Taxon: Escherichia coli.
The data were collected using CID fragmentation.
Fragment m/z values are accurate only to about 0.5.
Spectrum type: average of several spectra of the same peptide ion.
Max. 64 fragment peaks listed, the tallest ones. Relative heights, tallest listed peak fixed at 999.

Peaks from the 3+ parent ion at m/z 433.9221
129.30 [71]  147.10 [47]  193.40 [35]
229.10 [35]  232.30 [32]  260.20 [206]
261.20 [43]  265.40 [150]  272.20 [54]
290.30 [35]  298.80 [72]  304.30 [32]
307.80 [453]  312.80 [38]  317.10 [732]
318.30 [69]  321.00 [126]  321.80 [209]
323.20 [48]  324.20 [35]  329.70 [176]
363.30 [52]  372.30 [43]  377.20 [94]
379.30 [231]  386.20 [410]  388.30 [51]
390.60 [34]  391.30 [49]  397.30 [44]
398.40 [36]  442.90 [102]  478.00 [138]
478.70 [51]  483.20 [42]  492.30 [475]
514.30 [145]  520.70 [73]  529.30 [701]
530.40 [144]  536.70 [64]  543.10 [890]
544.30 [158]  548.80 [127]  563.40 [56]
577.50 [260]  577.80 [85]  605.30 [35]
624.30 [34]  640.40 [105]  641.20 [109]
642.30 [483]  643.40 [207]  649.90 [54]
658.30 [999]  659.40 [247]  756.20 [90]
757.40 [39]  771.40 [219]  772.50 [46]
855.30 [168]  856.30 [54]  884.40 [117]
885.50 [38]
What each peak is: 147.10 = y_1 | 260.20 = y_2 | 317.10 = y_3 | 529.30 = y_5 | 265.40 = y_5++ | 658.30 = y_6 | 329.70 = y_6++ | 379.30 = y_7++ | 536.70 = y_10++ | 543.10 = b_5 | 272.20 = b_5++ | 642.30 = b_6 | 321.80 = b_6++ | 771.40 = b_7 | 386.20 = b_7++ | 884.40 = b_8 | 442.90 = b_8++ | 492.30 = b_9++ | 520.70 = b_10++ | 624.30 = b_6-H2O | 377.20 = b_7-H2O++ | 577.50 = b_11++ or y_11-H2O++ | 530.40 = y_5 iso1 | 643.40 = b_6 iso1 | 659.40 = y_6 iso1 | 772.50 = b_7 iso1 | 885.50 = b_8 iso1
Interpretation: KVGEEVEIVGIK (0.99)
Chemical formula: C58H102N14O19; Monoisotopic mass: 1298.7446 Da; Order taken from the database: K1-V2, G3-E5